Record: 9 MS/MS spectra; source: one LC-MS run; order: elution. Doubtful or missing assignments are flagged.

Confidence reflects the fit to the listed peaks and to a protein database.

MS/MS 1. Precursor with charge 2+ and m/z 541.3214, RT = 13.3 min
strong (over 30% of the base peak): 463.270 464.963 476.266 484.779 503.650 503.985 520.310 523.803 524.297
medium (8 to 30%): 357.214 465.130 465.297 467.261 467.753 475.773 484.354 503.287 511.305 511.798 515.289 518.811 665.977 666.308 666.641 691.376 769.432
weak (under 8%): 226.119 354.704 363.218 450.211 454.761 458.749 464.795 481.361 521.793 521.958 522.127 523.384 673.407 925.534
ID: RRARANPQL [strong]
Calculated monoisotopic mass: 1080.6265 Da
Explained intensity: 14%
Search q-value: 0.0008
Peak labels: 354.70 b6-NH3(2+), 357.21 y3, 363.22 b6(2+), 454.76 y8-NH3(2+), 463.27 y8(2+), 467.26 b8-NH3(2+), 475.77 b8(2+), 769.43 y7, 925.53 y8

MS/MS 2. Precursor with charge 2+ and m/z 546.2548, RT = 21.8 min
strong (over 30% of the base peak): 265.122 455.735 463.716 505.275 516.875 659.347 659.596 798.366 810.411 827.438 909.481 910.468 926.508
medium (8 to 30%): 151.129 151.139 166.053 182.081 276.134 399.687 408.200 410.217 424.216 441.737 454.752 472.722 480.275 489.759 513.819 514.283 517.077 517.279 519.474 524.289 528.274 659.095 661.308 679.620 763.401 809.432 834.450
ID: SRWSGSHQF [strong]
Calculated monoisotopic mass: 1090.4944 Da
Explained intensity: 18%
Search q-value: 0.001
Peak labels: 276.13 y2-H2O, 399.69 b7(2+), 463.72 b8(2+), 661.31 b6, 798.37 b7

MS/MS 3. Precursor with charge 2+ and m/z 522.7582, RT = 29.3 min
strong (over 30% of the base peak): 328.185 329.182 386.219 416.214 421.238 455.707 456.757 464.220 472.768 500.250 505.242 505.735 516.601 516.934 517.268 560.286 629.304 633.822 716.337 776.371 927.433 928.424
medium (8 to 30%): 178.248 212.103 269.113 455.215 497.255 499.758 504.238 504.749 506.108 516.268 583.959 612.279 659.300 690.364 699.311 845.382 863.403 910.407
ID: KAWENSPNV [very strong]
Calculated monoisotopic mass: 1043.5036 Da
Explained intensity: 35%
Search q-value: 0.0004
Peak labels: 329.18 y3, 386.22 b3, 416.21 y4, 455.22 b8-H2O(2+), 455.71 b8-NH3(2+), 464.22 b8(2+), 497.26 b4-H2O, 612.28 b5-NH3, 629.30 b5, 659.30 y6, 699.31 b6-NH3, 716.34 b6, 845.38 y7, 910.41 b8-NH3, 927.43 b8

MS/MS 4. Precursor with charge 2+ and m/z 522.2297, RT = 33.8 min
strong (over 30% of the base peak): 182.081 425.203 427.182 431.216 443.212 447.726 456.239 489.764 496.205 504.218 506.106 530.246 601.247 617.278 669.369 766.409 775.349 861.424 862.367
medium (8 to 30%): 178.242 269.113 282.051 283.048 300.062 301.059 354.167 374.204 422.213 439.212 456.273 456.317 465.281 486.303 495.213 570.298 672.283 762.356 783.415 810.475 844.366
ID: EEIASSGTSY [very strong]
Calculated monoisotopic mass: 1042.4455 Da
Explained intensity: 31%
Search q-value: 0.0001
Peak labels: 182.08 y1, 269.11 y2, 354.17 b3-H2O, 425.20 b4-H2O, 427.18 y4, 443.21 b4, 496.21 y5-H2O, 530.25 b5, 601.25 y6, 617.28 b6, 672.28 y7, 775.35 b8, 844.37 b9-H2O
Probably mixed in: GRIDQVNQL (2+), giving 374.20 y3, 570.30 b5, 669.37 b6, 783.42 b7

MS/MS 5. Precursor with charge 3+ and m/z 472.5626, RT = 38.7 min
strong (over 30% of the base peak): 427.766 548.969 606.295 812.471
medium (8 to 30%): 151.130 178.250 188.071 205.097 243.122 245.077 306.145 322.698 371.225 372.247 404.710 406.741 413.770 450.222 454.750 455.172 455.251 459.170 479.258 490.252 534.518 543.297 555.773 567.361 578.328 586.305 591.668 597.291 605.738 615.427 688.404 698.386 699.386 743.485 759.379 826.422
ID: DEVDKRVHMTW [very strong]
Calculated monoisotopic mass: 1414.6663 Da
Explained intensity: 36%
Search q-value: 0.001
Peak labels: 205.10 y1, 245.08 b2, 306.15 y2, 459.17 b4, 479.26 y7(2+), 490.25 b8(2+), 555.77 b9(2+), 586.31 y9(2+), 597.29 b10-H2O(2+), 606.30 b10(2+)

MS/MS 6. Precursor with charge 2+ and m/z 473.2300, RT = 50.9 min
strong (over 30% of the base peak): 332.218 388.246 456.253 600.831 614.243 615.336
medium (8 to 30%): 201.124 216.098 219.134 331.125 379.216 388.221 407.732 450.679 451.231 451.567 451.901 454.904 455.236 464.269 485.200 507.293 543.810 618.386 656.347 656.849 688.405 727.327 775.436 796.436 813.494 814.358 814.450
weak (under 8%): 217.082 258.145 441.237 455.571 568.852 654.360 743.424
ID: SENPGEISL [very strong]
Calculated monoisotopic mass: 944.4451 Da
Explained intensity: 32%
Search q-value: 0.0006
Peak labels: 201.12 y2-H2O, 217.08 b2, 219.13 y2, 331.13 b3, 332.22 y3, 485.20 b5, 614.24 b6, 615.34 y6, 727.33 b7, 814.36 b8

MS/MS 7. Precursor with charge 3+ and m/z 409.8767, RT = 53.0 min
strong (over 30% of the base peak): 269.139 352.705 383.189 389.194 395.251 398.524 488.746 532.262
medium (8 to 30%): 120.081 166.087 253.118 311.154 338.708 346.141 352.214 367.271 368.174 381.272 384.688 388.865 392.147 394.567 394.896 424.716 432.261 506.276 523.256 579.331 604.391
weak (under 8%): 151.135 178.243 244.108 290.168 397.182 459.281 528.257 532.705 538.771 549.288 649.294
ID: SEREFFVKW [strong]
Calculated monoisotopic mass: 1226.6084 Da
Explained intensity: 7%
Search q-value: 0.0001
Peak labels: 120.08 immonium F, 290.17 y4(2+), 432.26 y3, 506.28 y7(2+), 579.33 y4, 649.29 b5

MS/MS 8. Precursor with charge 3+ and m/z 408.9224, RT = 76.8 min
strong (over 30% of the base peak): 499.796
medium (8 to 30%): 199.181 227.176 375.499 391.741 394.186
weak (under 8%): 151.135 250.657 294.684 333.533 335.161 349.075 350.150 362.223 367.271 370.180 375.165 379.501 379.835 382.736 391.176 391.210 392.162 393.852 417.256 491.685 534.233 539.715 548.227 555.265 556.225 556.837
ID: ILPIKFPHLF [very weak]
Peak labels: 199.18 a2, 227.18 b2, 333.53 y8(3+), 499.80 y8(2+)

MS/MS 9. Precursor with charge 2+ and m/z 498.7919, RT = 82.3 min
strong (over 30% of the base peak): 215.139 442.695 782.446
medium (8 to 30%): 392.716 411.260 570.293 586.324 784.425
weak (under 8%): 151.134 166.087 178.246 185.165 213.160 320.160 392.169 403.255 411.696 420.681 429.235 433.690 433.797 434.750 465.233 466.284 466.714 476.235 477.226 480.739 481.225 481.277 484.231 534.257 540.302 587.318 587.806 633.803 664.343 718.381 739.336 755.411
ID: VLPFEPVPV [very strong]
Calculated monoisotopic mass: 995.5692 Da
Explained intensity: 59%
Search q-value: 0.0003
Peak labels: 185.17 a2, 213.16 b2, 215.14 y2, 411.26 y4, 540.30 y5, 570.29 internal PFEPV, 586.32 b5, 782.45 b7, 784.43 y7

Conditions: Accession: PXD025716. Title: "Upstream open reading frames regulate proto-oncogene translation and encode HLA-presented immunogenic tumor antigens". The analysed material came from Homo sapiens. Immunopeptidome study searching for HLA class I ligands derived from upstream open reading frames (uORFs) in malignant and benign tissues to find tumor-associated antigens. This deposit holds only benign CD34-enriched hematopoietic progenitor cells from five donors, each measured in 3 to 5 technical replicate injections. Prep note: protease digestion skipped. Spectra were acquired by CID fragmentation.